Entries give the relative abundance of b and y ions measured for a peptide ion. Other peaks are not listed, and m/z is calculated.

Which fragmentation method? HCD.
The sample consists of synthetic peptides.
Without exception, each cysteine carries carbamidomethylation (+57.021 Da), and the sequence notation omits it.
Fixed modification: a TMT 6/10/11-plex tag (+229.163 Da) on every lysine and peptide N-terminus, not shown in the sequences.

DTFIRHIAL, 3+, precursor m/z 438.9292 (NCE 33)
132.102,11% y1
203.139,8% y2
345.197,4% b1
431.753,44% b5^2
446.245,4% b2
485.795,1% y8^2
500.282,100% b6^2
556.824,23% b7^2
592.343,12% b8^2
593.313,5% b3
609.383,2% y5
706.397,2% b4
722.467,1% y6
862.498,5% b5
999.557,1% b6

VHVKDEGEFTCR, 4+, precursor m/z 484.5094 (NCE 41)
175.119,24% y1
218.602,2% y3^2
233.652,35% b2^2
283.187,4% b3^2
308.213,12% b4^3
329.239,75% b1
335.150,20% y2
346.555,49% b5^3
389.569,4% b6^3
408.576,7% b7^3
436.197,46% y3
451.591,2% b8^3
461.816,9% b4^2
466.298,100% b2
519.329,27% b5^2
565.366,4% b3
583.266,43% y4
583.850,9% b6^2
612.361,11% b7^2
676.882,7% b8^2
685.832,11% y9^2
712.308,8% y5
735.366,1% y10^2
769.330,20% y6
898.372,11% y7
1013.399,6% y8

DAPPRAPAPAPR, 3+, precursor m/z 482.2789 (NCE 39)
175.119,42% y1
220.634,11% y4^2
256.153,16% y5^2
272.172,16% y2
304.679,7% y6^2
343.209,4% y3
345.197,74% b1
383.724,61% b5^2
416.234,100% b2
418.248,5% y8^2
419.243,12% b6^2
440.262,53% y4
466.775,4% y9^2
467.769,4% b7^2
503.288,40% b8^2
511.299,14% y5
513.287,19% b3
515.301,15% y10^2
550.820,80% y11^2
551.814,65% b9^2
587.333,23% b10^2
608.352,53% y6
635.859,2% b11^2
679.389,22% y7
1005.568,1% b8

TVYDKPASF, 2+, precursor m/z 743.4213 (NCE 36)
166.086,2% y1
253.118,5% y2
331.218,55% b1
421.208,11% y4
430.286,39% b2
533.321,41% b5^2
581.847,9% b6^2
593.350,16% b3
617.366,23% b7^2
660.882,15% b8^2
708.377,100% b4
778.466,61% y5
893.493,11% y6
1056.556,13% y7
1065.635,2% b5
1155.625,9% y8

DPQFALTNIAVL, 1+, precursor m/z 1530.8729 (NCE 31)
345.197,75% b1
442.250,4% b2
570.308,35% b3
717.377,62% b4
788.414,100% b5
901.498,81% b6
1002.546,42% b7
1116.589,93% b8
1229.673,64% b9
1300.710,62% b10
1399.778,33% b11

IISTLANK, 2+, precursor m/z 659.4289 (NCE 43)
343.254,100% b1
376.276,30% y1
456.338,29% b2
490.319,23% y2
543.370,17% b3
561.356,23% y3
644.418,18% b4
674.440,9% y4
757.502,11% b5
775.488,7% y5
828.539,8% b6
862.520,14% y6
942.582,3% b7
975.604,11% y7

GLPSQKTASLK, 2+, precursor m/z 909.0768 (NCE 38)
287.192,67% b1
376.276,73% y1
400.276,99% b2
489.360,16% y2
497.328,6% b3
553.371,4% y6^2
576.392,30% y3
584.361,7% b4
585.866,8% b7^2
617.400,6% y7^2
621.385,5% b8^2
647.429,20% y4
664.901,16% b9^2
709.443,100% y9^2
712.419,16% b5
721.443,8% b10^2
748.477,23% y5
765.985,15% y10^2
1069.677,13% b6
1105.734,11% y6
1170.725,8% b7
1241.762,6% b8
1320.825,8% y8
1328.794,12% b9
1417.878,47% y9
1441.878,11% b10

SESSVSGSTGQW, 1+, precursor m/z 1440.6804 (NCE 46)
317.202,65% b1
446.245,100% b2
533.277,88% b3
620.309,65% b4
719.377,15% b5
806.409,10% b6
863.431,7% b7

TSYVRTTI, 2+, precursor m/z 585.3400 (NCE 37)
132.102,12% y1
233.150,31% y2
331.218,31% b1
334.197,3% y3
418.250,28% b2
418.745,72% b5^2
469.269,12% b6^2
490.298,9% y4
519.793,47% b7^2
581.313,100% b3
589.367,9% y5
680.382,53% b4
752.430,9% y6
839.462,28% y7

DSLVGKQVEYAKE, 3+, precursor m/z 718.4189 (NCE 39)
345.197,100% b1
432.229,79% b2
505.318,37% y2
529.834,30% b6^2
545.313,72% b3
576.355,31% y3
593.863,43% b7^2
643.398,18% b8^2
644.382,41% b4
701.403,14% b5
707.919,36% b9^2
726.927,4% y8^2
739.419,34% y4
755.438,13% y9^2
789.451,13% b10^2
804.972,6% y10^2
824.969,8% b11^2
861.514,3% y11^2
868.461,23% y5
905.030,9% y12^2
967.530,15% y6
1003.598,1% b12^2
1058.661,3% b6
1095.588,9% y7
1186.720,5% b7
1285.788,2% b8
1414.831,2% b9
1509.868,2% y9

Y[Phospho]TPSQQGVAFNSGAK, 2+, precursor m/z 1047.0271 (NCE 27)
376.276,76% y1
447.313,13% y2
473.200,74% b1
504.334,35% y3
574.248,100% b2
591.366,44% y4
705.409,50% y5
758.332,21% b4
760.407,11% y13^2
810.931,11% y14^2
852.478,48% y6
886.391,33% b5
923.515,78% y7
1014.450,49% b6
1022.583,11% y8
1071.471,12% b7
1079.605,52% y9
1170.539,59% b8
1207.663,24% y10
1241.577,27% b9
1335.722,13% y11
1388.645,13% b10
1502.688,17% b11
1519.807,42% y13
1620.854,17% y14